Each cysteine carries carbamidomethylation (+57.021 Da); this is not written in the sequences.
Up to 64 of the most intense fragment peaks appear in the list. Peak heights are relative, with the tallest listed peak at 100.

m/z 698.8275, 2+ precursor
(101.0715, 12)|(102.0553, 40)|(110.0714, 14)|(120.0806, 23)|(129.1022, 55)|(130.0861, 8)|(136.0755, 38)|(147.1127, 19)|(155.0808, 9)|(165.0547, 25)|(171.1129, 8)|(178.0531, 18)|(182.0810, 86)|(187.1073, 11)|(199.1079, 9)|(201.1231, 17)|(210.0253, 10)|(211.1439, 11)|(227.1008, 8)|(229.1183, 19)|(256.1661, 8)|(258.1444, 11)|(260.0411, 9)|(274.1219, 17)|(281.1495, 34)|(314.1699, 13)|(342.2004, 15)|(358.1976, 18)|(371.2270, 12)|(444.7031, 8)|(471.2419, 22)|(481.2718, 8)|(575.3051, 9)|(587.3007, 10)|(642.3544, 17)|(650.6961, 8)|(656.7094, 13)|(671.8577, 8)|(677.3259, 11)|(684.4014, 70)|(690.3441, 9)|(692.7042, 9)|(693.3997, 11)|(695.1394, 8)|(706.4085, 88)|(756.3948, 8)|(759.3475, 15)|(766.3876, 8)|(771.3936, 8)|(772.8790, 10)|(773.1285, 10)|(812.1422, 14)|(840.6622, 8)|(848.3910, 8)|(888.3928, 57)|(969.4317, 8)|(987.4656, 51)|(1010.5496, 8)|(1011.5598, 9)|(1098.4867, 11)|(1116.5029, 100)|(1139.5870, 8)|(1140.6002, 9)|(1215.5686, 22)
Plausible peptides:
- KEISEGDEVEVY (prob. 0.99)
Formula: C60H93N13O25
Calculated mass: 1395.6406 Da
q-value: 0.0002
Protein: RNA-binding protein FXR1 (FXR1, P51114)
Precursor neutral mass: 1395.640 Da
Order taken from the database: K1-E2, S4-E5, G6-D7
Peak assignments:
- 102.0553: E immonium
- 136.0755: Y immonium
- 182.0810: y1
- 258.1444: b2
- 281.1495: y2
- 371.2270: b3
- 444.7031: b8²⁺
- 587.3007: b5
- 759.3475: b7
- 888.3928: b8
- 987.4656: b9
- 1098.4867: b10-H2O
- 1116.5029: b10
- 1215.5686: b11

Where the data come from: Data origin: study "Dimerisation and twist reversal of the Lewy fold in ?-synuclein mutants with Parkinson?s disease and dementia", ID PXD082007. The analysed material came from Homo sapiens. The peptides result from digestion with trypsin. Peptide fragmentation: HCD.